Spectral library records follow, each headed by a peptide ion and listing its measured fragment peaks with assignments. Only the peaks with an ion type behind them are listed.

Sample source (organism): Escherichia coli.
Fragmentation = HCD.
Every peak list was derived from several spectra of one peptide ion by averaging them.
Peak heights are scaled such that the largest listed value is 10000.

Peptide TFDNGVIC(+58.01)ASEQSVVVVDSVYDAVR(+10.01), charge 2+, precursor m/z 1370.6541
101.071   3678 (imm(Q))
120.081   10000 (imm(F))
136.075   6675 (imm(Y))
185.127   8157 (y1)
221.128   3181 (a2)
249.123   2374 (b2)
355.232   8901 (y3)
364.149   2453 (b3)
470.261   2220 (y4)
518.187   1893 (b5-17)
617.255   2399 (b6-17)
633.323   2911 (y5)
819.422   9539 (y7)
934.448   4029 (y8)
1033.517   3945 (y9)
1132.584   4890 (y10)
1231.654   4079 (y11)
1417.752   2075 (y13)
Assignment confidence: 99%

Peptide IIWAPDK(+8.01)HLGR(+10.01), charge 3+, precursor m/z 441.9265
110.072   10000 (imm(H))
159.092   8075 (imm(W))
185.127   7252 (y1)
199.180   7376 (a2)
242.149   3294 (y2)
246.649   1333 (y4^2+)
355.232   3984 (y3)
420.743   3472 (y7^2+)
456.262   1749 (y8^2+)
492.292   7547 (y4)
628.401   8075 (y5)
743.427   4472 (y6)
840.481   5997 (y7)
Assignment confidence: 99%

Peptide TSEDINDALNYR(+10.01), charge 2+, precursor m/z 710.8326
102.055   5112 (imm(E))
136.076   10000 (imm(Y))
161.092   3140 (a2)
171.076   3223 (b2-18)
185.127   6719 (y1)
189.087   4329 (b2)
300.118   892 (b3-18)
301.113   2394 (NDA internal)
332.109   2083 (SED internal)
348.188   1213 (y2)
462.232   911 (y3)
575.319   1233 (y4)
646.352   7627 (y5)
761.378   2341 (y6)
858.395   895 (y7-17)
875.419   5601 (y7)
988.506   2854 (y8)
1103.536   2510 (y9)
Assignment confidence: 99%